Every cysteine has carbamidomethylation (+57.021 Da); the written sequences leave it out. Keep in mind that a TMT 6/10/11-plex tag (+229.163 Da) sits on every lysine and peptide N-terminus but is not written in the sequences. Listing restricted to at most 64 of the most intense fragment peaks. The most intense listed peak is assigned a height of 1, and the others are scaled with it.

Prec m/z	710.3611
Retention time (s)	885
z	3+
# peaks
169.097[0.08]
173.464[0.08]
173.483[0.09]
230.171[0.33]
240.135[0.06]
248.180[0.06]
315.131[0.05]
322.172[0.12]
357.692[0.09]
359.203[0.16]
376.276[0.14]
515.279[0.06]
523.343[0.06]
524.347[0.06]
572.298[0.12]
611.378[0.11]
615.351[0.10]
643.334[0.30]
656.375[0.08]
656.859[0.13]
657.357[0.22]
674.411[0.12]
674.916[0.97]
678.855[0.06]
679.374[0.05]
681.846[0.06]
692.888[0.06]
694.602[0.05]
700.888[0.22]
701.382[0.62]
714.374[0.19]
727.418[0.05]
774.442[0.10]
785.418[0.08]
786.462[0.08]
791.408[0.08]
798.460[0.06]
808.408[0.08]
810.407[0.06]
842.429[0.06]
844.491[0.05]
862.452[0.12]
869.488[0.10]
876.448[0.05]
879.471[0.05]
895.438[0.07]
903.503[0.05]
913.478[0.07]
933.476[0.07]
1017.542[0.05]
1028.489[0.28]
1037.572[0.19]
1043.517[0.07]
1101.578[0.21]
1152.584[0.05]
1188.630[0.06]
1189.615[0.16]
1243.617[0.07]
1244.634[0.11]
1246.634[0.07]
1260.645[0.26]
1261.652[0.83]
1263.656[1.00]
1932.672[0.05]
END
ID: GGGGGGAAAGADPAAATM(ox)LAPSR, 99%
Calculated mass: 2128.0534 Da | Precursor mass error: +3.8 ppm | Protein match: non-specific serine/threonine protein kinase (CHLRE_07g317300v5, A0A2K3DIS2) | Position in protein: 330-352 | Taxon: Chlamydomonas reinhardtii | Stretches of unproven order: G1-G5, P13-A14, T17-A20, P21-R23
Fragment assignments:
| m/z | ion |
|---|---|
| 230.171 | whole tag |
| 359.203 | y3 |
| 515.279 | b5 |
| 572.298 | b6 |
| 643.334 | b7 |
| 714.374 | b8 |
| 785.418 | b9 |
| 791.408 | y7 |
| 842.429 | b10 |
| 862.452 | y8 |
| 869.488 | y9-64 |
| 913.478 | b11 |
| 933.476 | y9 |
| 1028.489 | b12 |
| 1037.572 | y11-64 |
| 1101.578 | y11 |

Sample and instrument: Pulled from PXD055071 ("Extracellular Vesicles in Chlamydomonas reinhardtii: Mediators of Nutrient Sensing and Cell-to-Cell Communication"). The sample was obtained from Chlamydomonas reinhardtii. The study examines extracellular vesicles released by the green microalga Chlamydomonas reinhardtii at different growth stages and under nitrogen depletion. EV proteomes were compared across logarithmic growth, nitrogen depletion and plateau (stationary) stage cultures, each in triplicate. Sample conditions: material: extracellular vesicles from culture medium. The protein sample was treated with trypsin for digestion. Instrument: Orbitrap Fusion, HCD.